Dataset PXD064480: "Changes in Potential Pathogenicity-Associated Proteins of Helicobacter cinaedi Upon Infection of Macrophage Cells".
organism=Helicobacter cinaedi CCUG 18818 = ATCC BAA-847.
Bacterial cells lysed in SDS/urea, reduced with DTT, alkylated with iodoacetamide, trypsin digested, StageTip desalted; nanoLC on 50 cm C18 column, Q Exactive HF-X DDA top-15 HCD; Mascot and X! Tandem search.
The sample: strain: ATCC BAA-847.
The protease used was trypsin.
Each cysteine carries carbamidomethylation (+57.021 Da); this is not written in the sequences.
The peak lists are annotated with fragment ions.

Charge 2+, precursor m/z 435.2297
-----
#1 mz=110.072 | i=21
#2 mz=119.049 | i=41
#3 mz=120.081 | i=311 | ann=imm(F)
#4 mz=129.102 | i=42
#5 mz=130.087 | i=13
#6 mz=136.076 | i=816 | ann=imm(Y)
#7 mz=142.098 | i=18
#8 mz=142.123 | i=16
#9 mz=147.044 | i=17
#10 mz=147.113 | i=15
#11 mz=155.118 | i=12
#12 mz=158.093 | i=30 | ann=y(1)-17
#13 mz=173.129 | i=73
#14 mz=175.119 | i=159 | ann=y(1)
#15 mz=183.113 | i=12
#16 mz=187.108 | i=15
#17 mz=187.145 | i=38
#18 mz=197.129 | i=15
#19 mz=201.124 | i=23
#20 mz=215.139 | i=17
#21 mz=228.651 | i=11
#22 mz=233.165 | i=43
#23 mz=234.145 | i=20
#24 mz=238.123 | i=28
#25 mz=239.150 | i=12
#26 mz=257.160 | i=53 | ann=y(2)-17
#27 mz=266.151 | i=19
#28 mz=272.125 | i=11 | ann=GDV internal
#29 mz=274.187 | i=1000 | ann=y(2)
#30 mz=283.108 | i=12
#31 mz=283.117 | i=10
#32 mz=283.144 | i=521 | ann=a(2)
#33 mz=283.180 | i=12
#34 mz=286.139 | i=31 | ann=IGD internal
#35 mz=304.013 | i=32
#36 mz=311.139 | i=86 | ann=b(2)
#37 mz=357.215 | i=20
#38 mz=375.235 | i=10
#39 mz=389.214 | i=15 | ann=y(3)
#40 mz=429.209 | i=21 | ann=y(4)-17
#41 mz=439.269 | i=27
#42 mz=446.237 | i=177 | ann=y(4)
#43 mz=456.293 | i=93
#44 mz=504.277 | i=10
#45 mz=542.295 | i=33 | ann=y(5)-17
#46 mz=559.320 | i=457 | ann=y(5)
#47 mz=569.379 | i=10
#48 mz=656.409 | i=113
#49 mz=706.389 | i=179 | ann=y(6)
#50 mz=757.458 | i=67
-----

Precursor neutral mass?
868.445 Da = 2 × (m/z − 1.00728).

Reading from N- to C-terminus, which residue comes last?
R, that is, arginine.

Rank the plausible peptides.
YFIGDVR
Certainty: almost certain
Competing matches: none in contention

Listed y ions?
y1, y2, y3, y4, y5 and y6.

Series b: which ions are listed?
b2.

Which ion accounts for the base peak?
Peak m/z 274.187 -> y(2): the last 2 residues (VR), charge 1+.

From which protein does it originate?
UDP-N-acetylglucosamine 4,6-dehydratase (flmA, A0AAI8QHV7), residues 57 to 63.